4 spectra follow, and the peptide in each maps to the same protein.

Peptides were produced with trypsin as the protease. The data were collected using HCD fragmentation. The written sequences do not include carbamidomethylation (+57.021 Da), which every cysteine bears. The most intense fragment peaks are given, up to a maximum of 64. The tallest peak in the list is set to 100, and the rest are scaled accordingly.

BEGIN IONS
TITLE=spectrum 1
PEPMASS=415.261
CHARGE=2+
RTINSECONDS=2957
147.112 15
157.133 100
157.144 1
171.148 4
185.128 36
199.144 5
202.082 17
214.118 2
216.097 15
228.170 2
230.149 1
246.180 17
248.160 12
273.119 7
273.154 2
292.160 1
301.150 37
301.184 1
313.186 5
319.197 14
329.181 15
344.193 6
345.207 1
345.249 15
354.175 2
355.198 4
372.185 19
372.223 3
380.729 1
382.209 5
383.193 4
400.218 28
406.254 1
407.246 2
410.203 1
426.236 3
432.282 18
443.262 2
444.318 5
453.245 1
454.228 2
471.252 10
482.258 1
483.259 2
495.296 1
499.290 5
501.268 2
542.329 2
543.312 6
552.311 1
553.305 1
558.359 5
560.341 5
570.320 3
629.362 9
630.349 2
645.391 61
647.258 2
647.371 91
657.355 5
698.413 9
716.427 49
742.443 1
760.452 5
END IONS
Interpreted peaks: 147.112 = y1 +K, 246.180 = y2 +V, 345.249 = y3 +V, 444.318 = y4 +V, 558.359 = y5 +N, 645.391 = y6 +S, 716.427 = y7 +A, 185.128 = b2 +LA, 228.170 = y2-18, 698.413 = y7-18, 157.133 = a2, 406.254 = parent-18^2, 171.148 = internal-VV-28, 199.144 = internal-VV, 202.082 = internal-SN, 214.118 = internal-NV, 273.119 = internal-ASN, 301.150 = internal-SNV, 313.186 = internal-NVV, 372.185 = internal-ASNV
Putative IDs: {"LASNVVVK": "99%"}
Further peaks fit a co-eluting peptide: ALSQLATK, 2+, precursor 416.25. Ions: 248.160 = y2, 319.197 = y3, 400.218 = b4, 432.282 = y4, 560.341 = y5, 647.371 = y6, 760.452 = y7

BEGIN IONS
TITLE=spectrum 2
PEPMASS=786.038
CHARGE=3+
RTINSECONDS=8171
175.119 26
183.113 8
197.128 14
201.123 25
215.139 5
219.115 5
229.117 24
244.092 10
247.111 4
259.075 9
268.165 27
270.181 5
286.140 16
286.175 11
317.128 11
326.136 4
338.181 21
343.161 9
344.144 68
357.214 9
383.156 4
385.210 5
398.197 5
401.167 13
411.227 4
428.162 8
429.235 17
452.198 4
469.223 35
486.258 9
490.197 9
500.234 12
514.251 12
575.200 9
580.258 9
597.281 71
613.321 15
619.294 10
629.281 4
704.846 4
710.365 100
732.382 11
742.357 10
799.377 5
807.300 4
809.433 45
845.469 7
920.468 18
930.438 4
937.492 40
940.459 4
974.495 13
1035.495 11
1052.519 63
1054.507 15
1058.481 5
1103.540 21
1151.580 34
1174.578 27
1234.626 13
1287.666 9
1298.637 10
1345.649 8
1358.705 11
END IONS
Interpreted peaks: 175.119 = y1 +R, 338.181 = y2 +Y, 469.223 = y3 +M, 597.281 = y4 +Q, 710.365 = y5 +I, 809.433 = y6 +V, 937.492 = y7 +Q, 1052.519 = y8 +D, 1151.580 = y9 +V, 1298.637 = y10 +M(+15.99), 229.117 = b2 +LD, 344.144 = b3 +D, 514.251 = b5 +IG, 613.321 = b6 +V, 742.357 = b7 +E, 799.377 = b8 +G, 1058.481 = b10 +MQ, 452.198 = y3-17, 580.258 = y4-17, 920.468 = y7-17, 1035.495 = y8-17, 1234.626 = y10-64, 704.846 = y11-18^2, 326.136 = b3-18, 201.123 = a2, 486.258 = a5, 219.115 = internal-M(+15.99)V-28, 244.092 = internal-DQ, 247.111 = internal-M(+15.99)V, 270.181 = internal-IGV, 286.140 = internal-DIG, 317.128 = internal-GMQ, 343.161 = internal-VDQ, 385.210 = internal-DIGV, 401.167 = internal-DDIG, 490.197 = internal-QM(+15.99)VD
Putative IDs: {"LDDIGVEGMQM(+15.99)VDQVIQMYR": "98%"}

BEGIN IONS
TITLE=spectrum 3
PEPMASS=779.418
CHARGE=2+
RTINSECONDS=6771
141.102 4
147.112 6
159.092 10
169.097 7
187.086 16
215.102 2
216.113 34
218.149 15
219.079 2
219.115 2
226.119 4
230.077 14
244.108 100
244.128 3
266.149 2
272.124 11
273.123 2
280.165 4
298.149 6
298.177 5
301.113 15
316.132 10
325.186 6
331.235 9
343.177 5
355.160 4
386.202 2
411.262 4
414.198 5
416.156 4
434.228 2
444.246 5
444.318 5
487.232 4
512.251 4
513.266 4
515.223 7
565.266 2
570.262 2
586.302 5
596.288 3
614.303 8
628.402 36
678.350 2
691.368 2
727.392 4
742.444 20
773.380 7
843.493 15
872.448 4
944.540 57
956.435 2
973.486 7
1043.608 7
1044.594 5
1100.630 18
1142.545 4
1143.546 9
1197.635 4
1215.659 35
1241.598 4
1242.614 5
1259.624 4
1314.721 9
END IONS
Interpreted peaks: 147.112 = y1 +K, 218.149 = y2 +A, 331.235 = y3 +I, 444.318 = y4 +L, 628.402 = y6 +PS, 742.444 = y7 +N, 843.493 = y8 +T, 944.540 = y9 +T, 1043.608 = y10 +V, 1100.630 = y11 +G, 1215.659 = y12 +D, 1314.721 = y13 +V, 244.108 = b2 +GW, 343.177 = b3 +V, 515.223 = b5 +DG, 216.113 = a2, 487.232 = a5, 215.102 = internal-VD, 272.124 = internal-VDG, 280.165 = internal-PSL-18, 298.177 = internal-PSL, 411.262 = internal-PSLI, 414.198 = internal-TTNP, 159.092 = imm W
Putative IDs: {"GWVDGVTTNPSLIAK": "99%"}

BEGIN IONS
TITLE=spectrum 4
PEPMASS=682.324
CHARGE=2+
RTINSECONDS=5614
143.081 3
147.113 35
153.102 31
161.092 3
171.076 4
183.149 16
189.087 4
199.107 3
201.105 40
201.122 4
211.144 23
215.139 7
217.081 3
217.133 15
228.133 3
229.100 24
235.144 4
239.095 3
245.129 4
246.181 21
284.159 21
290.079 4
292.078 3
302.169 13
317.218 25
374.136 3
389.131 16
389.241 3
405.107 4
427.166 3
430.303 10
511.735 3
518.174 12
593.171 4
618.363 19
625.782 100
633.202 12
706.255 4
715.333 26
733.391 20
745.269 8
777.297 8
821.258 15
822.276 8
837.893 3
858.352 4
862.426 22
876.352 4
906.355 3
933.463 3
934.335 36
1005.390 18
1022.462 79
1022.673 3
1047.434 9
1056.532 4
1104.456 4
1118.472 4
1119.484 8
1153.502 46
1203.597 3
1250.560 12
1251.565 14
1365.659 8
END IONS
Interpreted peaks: 147.113 = y1 +K, 246.181 = y2 +V, 317.218 = y3 +A, 430.303 = y4 +I, 618.363 = y6 +GM, 733.391 = y7 +D, 862.426 = y8 +E, 1022.462 = y9 +C, 511.735 = y9^2, 1153.502 = y10 +M, 1250.560 = y11 +P, 625.782 = y11^2, 211.144 = b2 +IP, 1047.434 = b9, 1118.472 = b10 +A, 183.149 = a2, 201.105 = internal-PM-28, 229.100 = internal-PM, 245.129 = internal-MI, 290.079 = internal-CE, 292.078 = internal-MC, 389.131 = internal-PMC, 405.107 = internal-CED, 518.174 = internal-PMCE, 633.202 = internal-PMCED, 1251.565 = y11 isotope
Putative IDs: {"IPMCEDGMIAVK": "99%"}

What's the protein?
Probable transaldolase (tal, Q6MRM6, Bdellovibrio bacteriovorus).

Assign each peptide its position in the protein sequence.
GWVDGVTTNPSLIAK (20-34), LASNVVVK (76-83), IPMCEDGMIAVK (84-95), LDDIGVEGMQMVDQVIQMYR (133-152).

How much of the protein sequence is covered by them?
Sequence coverage: 55/215 residues, 26%.